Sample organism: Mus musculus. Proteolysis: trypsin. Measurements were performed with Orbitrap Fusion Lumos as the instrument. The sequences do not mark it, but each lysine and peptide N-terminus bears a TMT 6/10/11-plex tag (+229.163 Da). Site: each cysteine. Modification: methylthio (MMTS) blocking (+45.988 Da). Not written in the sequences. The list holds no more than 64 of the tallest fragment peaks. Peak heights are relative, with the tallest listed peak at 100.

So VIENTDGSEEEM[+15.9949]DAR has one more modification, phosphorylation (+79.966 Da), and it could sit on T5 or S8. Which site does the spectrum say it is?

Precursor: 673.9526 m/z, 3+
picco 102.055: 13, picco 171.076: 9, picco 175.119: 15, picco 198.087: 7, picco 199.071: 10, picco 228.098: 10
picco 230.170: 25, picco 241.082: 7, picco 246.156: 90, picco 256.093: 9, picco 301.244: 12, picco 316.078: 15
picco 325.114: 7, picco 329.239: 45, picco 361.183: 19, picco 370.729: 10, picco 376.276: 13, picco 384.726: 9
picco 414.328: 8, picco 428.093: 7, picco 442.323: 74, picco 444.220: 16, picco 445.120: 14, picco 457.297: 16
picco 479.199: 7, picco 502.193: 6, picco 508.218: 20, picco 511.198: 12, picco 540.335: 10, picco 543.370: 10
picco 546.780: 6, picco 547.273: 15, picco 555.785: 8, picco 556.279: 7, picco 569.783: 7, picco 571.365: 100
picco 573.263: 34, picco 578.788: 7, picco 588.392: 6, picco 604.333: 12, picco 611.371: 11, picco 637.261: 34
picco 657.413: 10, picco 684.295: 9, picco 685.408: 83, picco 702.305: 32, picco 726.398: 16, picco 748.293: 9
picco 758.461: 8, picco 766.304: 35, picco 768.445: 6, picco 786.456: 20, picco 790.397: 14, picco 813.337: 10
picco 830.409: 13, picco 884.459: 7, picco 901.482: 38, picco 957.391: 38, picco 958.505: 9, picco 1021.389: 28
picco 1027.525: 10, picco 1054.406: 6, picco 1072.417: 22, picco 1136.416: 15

Position of the modification: S8. Written out: VIENTDGS[+79.9663]EEEM[+15.9949]DAR. Evidence: b5+ at 786.456, b6+ at 901.482 and b7+ at 958.505. Fits S8. Does not fit T5.

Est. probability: 0.99
Marked peaks:
102.055,imm(E)
175.119,y1+
230.170,cleaved tag
246.156,y2+
301.244,a1+
329.239,b1+
361.183,y3+
414.328,a2+
442.323,b2+
444.220,y4-CH4SO+
508.218,y4+
511.198,y9-H3PO4++
543.370,a3+
571.365,b3+
573.263,y5-CH4SO+
637.261,y5+
657.413,a4+
685.408,b4+
702.305,y6-CH4SO+
748.293,y6-H2O+
758.461,a5+
766.304,y6+
768.445,b5-H2O+
786.456,b5+
884.459,b6-NH3+
901.482,b6+
958.505,b7+
1021.389,y9-H3PO4+
1027.525,b8-H3PO4+
1136.416,y10-H3PO4+